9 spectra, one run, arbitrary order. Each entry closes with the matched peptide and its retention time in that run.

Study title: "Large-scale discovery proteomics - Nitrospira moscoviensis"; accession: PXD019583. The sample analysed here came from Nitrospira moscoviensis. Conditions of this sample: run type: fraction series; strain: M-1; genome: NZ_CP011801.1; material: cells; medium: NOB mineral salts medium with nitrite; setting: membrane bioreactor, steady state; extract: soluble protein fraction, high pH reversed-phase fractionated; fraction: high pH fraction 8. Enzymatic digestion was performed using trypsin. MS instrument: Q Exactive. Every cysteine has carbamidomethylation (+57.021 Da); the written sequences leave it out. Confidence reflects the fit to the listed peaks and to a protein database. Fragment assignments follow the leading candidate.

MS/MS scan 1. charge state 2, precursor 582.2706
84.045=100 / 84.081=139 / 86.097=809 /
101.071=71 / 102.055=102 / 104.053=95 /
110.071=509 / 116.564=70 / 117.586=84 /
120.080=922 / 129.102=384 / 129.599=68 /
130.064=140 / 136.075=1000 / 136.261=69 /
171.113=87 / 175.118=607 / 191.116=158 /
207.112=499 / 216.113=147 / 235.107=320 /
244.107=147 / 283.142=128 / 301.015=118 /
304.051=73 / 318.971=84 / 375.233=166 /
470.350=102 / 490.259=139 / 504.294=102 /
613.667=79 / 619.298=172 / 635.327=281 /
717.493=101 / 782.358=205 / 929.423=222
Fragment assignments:
ion	m/z
y1 +R	175.118
y3 +SL	375.233
y4 +D	490.259
y5 +E	619.298
y6 +Y	782.358
y7 +F	929.423
b2 +YA	235.107
a2	207.112
imm E-H2O	84.045
imm L/I	86.097
imm E	102.055
imm F	120.080
imm Y	136.075
Match: YAFYEDSLR (high, 99%)
Elution time: 55.3 minutes

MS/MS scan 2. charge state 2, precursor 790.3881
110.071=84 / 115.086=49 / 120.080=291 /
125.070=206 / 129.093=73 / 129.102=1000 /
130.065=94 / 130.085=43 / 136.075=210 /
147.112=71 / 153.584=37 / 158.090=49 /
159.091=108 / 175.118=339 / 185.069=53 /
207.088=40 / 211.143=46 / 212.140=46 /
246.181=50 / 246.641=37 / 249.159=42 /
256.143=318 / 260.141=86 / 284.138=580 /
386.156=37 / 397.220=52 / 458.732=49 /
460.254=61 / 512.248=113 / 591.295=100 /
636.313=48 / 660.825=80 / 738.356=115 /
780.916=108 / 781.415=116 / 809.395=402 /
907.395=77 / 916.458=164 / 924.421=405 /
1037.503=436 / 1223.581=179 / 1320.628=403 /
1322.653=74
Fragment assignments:
ion	m/z
y1 +R	175.118
y4 +GLD	460.254
y5 +M	591.295
y6 +F	738.356
y7 +A	809.395
y8 +D	924.421
y9 +L	1037.503
y10 +W	1223.581
y11 +P	1320.628
y11^2	660.825
b2 +MK	260.141
y1-NH3	158.090
y8-NH3	907.395
int(PW-CO)	256.143
int(PW)	284.138
int(PWL)	397.220
int(PWLD)	512.248
imm F	120.080
imm W	159.091
Match: MKPWLDAFMGLDR (high, 99%)
Elution time: 90.1 minutes

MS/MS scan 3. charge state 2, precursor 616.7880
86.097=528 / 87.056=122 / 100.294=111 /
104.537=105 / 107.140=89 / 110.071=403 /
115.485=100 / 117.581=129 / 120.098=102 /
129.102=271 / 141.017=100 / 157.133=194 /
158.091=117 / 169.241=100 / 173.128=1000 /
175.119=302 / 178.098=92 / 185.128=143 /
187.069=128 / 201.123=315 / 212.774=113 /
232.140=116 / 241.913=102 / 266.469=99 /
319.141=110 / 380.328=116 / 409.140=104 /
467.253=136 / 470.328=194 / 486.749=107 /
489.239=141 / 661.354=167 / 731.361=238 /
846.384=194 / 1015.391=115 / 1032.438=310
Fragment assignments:
ion	m/z
y1 +R	175.119
y2 +G	232.140
y4 +QE	489.239
y6 +LE	731.361
y7 +D	846.384
b2 +SL	201.123
y1-NH3	158.091
a2	173.128
int(GE)	187.069
imm L/I	86.097
Match: SLGEDLEQEGR (high, 99%)
Elution time: 39.7 minutes

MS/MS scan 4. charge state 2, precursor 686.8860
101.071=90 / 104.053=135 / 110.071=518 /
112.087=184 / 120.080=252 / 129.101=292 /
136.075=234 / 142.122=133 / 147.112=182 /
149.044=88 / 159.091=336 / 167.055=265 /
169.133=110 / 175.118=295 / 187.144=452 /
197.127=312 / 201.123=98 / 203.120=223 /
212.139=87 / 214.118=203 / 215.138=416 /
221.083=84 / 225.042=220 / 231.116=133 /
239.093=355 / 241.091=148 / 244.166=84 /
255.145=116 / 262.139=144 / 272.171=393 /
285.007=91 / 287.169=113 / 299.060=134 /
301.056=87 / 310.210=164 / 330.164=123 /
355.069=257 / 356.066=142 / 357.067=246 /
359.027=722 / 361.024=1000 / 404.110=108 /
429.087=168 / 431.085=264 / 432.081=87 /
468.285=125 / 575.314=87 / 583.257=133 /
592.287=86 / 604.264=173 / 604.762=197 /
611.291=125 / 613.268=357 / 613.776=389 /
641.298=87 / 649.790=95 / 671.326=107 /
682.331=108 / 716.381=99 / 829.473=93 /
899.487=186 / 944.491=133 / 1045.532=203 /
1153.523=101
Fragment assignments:
ion	m/z
y1 +K	147.112
y2 +D	262.139
y6	716.381
y7 +I	829.473
y8 +D	944.491
y9 +T	1045.532
b2 +LT	215.138
b8	899.487
y1-H2O	129.101
b2-H2O	197.127
b3-H2O	310.210
a2	187.144
imm Q	101.071
Match: LTITDIQNVIDK (high, 99%)
Elution time: 82.7 minutes

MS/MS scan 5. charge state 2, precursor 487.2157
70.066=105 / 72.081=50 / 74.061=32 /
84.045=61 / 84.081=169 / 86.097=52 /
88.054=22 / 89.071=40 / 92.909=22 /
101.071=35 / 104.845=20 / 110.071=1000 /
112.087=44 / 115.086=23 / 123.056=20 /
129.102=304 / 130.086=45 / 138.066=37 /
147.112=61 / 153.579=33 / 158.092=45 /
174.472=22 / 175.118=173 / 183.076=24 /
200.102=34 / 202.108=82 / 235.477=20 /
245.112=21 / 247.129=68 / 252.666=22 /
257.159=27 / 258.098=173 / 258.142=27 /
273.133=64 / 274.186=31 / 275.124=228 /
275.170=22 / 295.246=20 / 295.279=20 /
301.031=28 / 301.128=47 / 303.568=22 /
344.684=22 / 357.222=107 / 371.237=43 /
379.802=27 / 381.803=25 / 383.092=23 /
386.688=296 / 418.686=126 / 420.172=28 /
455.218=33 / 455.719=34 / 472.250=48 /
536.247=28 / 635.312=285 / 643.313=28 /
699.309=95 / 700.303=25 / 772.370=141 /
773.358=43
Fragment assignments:
ion	m/z
y1 +R	175.118
y2 +V	274.186
y4 +DM(ox)	536.247
y5 +Y	699.309
y6^2 +H	418.686
b2 +HH	275.124
y1-NH3	158.092
y2-NH3	257.159
y3-CH4SO	357.222
y4-CH4SO	472.250
y5-CH4SO	635.312
y6-CH4SO	772.370
y6-CH4SO^2	386.688
b3-H2O	420.172
a2	247.129
precursor-CH4SO^2	455.218
imm V	72.081
imm H	110.071
imm R-NH3	112.087
precursor-CH4SO^2 isotope	455.719
Match: HHYDM(ox)VR (high, 99%)
Elution time: 3.7 minutes

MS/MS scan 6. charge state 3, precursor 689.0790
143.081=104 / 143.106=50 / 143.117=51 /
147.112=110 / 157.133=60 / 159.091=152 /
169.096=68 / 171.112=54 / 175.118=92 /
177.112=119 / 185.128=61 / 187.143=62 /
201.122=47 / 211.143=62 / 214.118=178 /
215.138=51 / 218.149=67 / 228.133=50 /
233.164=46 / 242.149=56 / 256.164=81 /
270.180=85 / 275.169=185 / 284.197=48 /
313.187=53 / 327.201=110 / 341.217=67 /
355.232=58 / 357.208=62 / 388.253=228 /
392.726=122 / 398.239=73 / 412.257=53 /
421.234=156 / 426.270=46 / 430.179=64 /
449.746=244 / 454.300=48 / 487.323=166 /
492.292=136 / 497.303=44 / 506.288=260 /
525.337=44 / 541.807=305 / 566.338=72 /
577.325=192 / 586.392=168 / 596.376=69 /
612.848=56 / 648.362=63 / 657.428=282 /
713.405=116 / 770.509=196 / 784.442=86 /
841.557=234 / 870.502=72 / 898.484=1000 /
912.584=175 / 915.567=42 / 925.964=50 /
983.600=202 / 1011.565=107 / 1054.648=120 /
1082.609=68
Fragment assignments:
ion	m/z
y1 +K	147.112
y2 +A	218.149
y3 +G	275.169
y4 +L	388.253
y5 +V	487.323
y6 +V	586.392
y7 +A	657.428
y8 +L	770.509
y9 +A	841.557
y10 +A	912.584
y12 +AA	1054.648
b6	566.338
b7 +F	713.405
b7^2	357.208
b8 +A	784.442
b8^2	392.726
b9^2 +G	421.234
b10 +G	898.484
b10^2	449.746
b11 +L	1011.565
b11^2	506.288
b12 +A	1082.609
b12^2	541.807
b13^2 +A	577.325
b14^2 +A	612.848
b15^2 +A	648.362
y2-NH3	201.122
int(AA)	143.081
int(GL-CO)	143.117
int(LA-CO)	157.133
int(PA)	169.096
int(GL)	171.112
int(LA)	185.128
int(AAA)	214.118
int(GGL)	228.133
int(AGL)	242.149
int(LAA)	256.164
int(AVV)	270.180
int(LAV)	284.197
int(AGLA)	313.187
int(LAAA)	327.201
int(VLGA)	341.217
int(ALAV)	355.232
Match: RPAGLAFAGGLAAAALAVVLGAK (high, 99%)
Elution time: 104.6 minutes

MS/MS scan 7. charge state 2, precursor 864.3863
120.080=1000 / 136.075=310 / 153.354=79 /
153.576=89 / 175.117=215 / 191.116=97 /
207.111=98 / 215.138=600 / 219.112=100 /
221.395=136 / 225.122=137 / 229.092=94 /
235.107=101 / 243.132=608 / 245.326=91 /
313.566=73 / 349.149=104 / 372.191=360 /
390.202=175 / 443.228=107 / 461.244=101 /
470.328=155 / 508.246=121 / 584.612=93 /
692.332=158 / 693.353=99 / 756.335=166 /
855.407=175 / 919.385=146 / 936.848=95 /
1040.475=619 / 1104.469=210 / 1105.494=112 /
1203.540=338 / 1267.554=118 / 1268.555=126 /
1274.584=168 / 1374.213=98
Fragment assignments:
ion	m/z
y1 +R	175.117
y4 +TMT	508.246
y6 +TM(ox)	756.335
y7 +Y	919.385
y9 +GQ	1104.469
y10 +Y	1267.554
b2 +EL	243.132
b3 +F	390.202
b4 +A	461.244
y6-CH4SO	692.332
y9-CH4SO	1040.475
y10-CH4SO	1203.540
b2-H2O	225.122
b3-H2O	372.191
b4-H2O	443.228
a2	215.138
int(FA-CO)	191.116
int(AY-CO)	207.111
int(FA)	219.112
int(AY)	235.107
int(YGQ)	349.149
imm F	120.080
imm Y	136.075
y10 isotope	1268.555
Match: ELFAYGQYTM(ox)TMTR (fairly high, 95%) or ELFAYGQYTMTM(ox)TR (very low, 5%)
The fragments leave the site open.
Elution time: 70.1 minutes

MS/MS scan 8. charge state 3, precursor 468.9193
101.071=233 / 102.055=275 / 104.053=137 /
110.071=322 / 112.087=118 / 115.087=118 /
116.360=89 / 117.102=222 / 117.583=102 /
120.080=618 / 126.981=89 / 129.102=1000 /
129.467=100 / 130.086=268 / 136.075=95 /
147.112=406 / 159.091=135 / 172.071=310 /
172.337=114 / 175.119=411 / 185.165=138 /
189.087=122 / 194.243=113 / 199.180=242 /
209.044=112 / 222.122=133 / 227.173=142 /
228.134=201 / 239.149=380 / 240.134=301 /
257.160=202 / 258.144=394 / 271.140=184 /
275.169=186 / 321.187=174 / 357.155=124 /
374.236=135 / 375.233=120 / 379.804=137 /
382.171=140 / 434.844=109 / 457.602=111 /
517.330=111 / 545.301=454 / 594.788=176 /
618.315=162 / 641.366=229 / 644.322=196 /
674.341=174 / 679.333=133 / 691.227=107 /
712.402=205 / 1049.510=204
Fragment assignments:
ion	m/z
y1 +K	147.112
y2 +Q	275.169
y3 +V	374.236
y5 +GN	545.301
y6 +E	674.341
y9 +FDL	1049.510
b2 +VQ	228.134
b5 +KFD	618.315
y1-H2O	129.102
y1-NH3	130.086
y2-H2O	257.160
y2-NH3	258.144
y11-H2O^2	644.322
int(GNV)	271.140
imm Q	101.071
imm E	102.055
imm F	120.080
Match: VQKFDLEGNVQK (high, 99%)
Elution time: 32.9 minutes

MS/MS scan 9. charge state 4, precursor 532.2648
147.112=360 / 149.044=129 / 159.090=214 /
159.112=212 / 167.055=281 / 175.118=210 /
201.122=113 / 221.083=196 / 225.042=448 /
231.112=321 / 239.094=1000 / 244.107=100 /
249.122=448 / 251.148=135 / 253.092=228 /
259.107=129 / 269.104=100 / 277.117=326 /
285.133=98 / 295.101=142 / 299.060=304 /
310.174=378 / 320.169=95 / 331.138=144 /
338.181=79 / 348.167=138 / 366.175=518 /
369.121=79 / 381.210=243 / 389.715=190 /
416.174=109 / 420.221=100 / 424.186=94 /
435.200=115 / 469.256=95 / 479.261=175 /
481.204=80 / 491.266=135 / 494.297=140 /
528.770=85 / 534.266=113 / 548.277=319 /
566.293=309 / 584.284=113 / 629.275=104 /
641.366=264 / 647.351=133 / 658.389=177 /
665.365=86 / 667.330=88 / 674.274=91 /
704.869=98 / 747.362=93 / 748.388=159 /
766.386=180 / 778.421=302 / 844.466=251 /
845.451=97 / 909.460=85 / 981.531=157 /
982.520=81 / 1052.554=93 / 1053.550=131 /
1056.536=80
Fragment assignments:
ion	m/z
y1 +K	147.112
y2 +Y	310.174
y3 +A	381.210
y4 +L	494.297
y5 +F	641.366
y6 +H	778.421
y6^2	389.715
y7 +M	909.460
y8 +F	1056.536
y8^2	528.770
b3 +LDH	366.175
b4 +L	479.261
b5 +S	566.293
b6 +V	665.365
y9-H2O^2	584.284
b3-H2O	348.167
b5-H2O	548.277
b6-H2O	647.351
a2	201.122
a3	338.181
int(FMH)	416.174
int(FEF)	424.186
int(HFLA)	469.256
Match: LDHLSVEFEFMHFLAYK (high, 99%)
Elution time: 97.6 minutes